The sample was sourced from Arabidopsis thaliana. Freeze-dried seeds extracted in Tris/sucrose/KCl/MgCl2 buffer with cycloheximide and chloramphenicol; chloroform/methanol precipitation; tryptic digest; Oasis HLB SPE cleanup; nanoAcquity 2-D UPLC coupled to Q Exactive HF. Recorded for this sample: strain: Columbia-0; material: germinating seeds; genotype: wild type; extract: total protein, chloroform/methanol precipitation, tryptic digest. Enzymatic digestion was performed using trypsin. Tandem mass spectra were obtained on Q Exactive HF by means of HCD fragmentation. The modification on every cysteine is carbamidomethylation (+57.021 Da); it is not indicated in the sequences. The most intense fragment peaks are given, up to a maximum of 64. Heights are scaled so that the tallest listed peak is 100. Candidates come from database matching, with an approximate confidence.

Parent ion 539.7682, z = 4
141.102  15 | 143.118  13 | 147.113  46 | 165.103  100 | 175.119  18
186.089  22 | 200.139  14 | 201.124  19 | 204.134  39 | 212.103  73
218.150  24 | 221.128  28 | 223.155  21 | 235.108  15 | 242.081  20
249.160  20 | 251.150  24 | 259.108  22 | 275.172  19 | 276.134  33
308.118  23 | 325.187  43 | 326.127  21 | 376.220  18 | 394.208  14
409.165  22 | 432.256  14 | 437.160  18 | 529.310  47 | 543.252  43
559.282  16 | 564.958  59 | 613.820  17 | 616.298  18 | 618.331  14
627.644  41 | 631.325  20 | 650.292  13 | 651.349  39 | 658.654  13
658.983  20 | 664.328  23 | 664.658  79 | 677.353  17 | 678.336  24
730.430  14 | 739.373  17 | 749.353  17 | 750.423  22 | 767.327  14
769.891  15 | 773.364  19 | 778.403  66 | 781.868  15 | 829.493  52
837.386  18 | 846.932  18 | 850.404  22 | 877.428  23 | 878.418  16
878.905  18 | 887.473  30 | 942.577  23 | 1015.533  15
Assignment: unidentified